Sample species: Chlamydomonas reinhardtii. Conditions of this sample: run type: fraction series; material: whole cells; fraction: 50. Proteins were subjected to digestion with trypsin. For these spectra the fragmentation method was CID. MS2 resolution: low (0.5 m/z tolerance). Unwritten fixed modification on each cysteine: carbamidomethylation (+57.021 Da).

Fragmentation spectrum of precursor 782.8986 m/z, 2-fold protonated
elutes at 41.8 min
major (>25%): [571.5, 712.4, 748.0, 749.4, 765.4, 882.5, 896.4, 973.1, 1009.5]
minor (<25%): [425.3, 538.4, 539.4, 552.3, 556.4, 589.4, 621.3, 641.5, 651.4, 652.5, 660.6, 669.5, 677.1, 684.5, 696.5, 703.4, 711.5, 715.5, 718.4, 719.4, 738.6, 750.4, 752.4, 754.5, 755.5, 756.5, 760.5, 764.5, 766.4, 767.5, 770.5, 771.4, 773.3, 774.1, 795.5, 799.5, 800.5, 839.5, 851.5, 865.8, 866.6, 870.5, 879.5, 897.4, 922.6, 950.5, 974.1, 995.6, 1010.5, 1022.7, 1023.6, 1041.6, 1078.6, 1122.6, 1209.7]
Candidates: {"INQSIIFCNSVNR": "99%"}
PTMs: only the fixed ones
Chemical formula: C66H109N21O21S
Error: -0.1 ppm
Share of listed intensity explained: 31%
Bond coverage: 6 of 12
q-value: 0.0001
Measured neutral mass: 1563.783 Da
Order not fixed by the main ion series: I1-Q3, N9-R13
Labelled peaks: 425.3 is b4-H2O, 538.4 is b5-H2O, 556.4 is b5, 589.4 is y5, 651.4 is b6-H2O, 669.5 is b6 or y11(2+), 749.4 is y6, 750.4 is y6 iso1, 774.1 is p-H2O(2+), 799.5 is b7-NH3, 879.5 is y7-NH3, 896.4 is y7, 897.4 is y7 iso1, 1009.5 is y8, 1010.5 is y8 iso1, 1122.6 is y9, 1209.7 is y10